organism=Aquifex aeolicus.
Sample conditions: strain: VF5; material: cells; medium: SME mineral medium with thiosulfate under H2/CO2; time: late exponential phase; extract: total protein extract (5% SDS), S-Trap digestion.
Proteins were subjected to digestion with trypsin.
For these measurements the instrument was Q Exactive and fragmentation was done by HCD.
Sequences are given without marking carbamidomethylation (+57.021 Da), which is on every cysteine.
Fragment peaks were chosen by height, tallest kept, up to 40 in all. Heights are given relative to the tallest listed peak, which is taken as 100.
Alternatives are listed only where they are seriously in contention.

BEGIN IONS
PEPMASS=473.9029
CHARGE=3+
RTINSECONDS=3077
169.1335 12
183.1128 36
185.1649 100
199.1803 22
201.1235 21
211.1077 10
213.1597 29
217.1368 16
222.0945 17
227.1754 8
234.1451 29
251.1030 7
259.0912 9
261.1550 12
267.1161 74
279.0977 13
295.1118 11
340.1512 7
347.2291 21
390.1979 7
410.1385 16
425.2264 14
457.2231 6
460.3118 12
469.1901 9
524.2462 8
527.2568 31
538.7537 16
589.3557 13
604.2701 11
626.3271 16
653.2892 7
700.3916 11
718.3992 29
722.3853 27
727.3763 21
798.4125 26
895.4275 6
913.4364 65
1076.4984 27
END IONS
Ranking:
1. VIMYDATVHENK, probability 99%
Chemical formula: C62H98N16O20S
Calculated monoisotopic mass: 1418.6864 Da
Explained intensity: 66%
Backbone bonds with an ion: 9 of 11
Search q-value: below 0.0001
Source protein: Uncharacterized protein aq_2164 (aq_2164, O67915)
Position in protein: 61-72
Ions assigned: 261.1550 y2 +NK | 390.1979 y3 +E | 527.2568 y4 +H | 626.3271 y5 +V | 727.3763 y6 +T | 798.4125 y7 +A | 913.4364 y8 +D | 457.2231 y8^2 | 1076.4984 y9 +Y | 538.7537 y9^2 | 604.2701 y10^2 +M | 213.1597 b2 +VI | 895.4275 y8-H2O | 185.1649 a2 | 183.1128 TV-H2O internal | 201.1235 TV internal | 251.1030 YD-CO internal | 267.1161 MY-CO internal | 279.0977 YD internal | 295.1118 MY internal | 410.1385 MYD internal